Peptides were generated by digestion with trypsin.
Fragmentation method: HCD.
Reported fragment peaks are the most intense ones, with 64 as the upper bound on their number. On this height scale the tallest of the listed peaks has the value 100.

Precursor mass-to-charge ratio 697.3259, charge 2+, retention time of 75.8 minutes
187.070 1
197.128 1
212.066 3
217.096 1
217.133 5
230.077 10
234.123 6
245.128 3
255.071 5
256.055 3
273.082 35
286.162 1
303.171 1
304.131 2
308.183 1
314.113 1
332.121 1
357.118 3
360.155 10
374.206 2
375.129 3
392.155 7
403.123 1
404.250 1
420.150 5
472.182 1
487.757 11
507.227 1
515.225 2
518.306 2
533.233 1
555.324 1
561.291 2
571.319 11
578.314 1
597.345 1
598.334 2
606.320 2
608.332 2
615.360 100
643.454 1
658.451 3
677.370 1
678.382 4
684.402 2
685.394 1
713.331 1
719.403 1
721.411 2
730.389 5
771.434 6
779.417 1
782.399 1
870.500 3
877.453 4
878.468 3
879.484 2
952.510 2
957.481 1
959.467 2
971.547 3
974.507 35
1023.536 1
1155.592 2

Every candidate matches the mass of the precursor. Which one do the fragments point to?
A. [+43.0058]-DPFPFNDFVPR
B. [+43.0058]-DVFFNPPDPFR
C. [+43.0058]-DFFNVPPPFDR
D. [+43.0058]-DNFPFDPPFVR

Answer D: [+43.0058]-DNFPFDPPFVR. Looking at matched b and y ions, we get 1 for A, 0 for B, 0 for C and 10 for D.

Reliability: 99%
Fragment matches: 615.360 is y5; 273.082 is b2; 974.507 is y8; 487.757 is y8^2; 360.155 is int(PFD); 392.155 is a3; 730.389 is y6; 217.133 is int(FP-CO); 420.150 is b3; 255.071 is b2-H2O; 877.453 is y7; 245.128 is int(FP); 256.055 is b2-NH3; 598.334 is y5-NH3; 561.291 is y9^2; 518.306 is y4; 308.183 is y5^2; 957.481 is y8-NH3; 403.123 is b3-NH3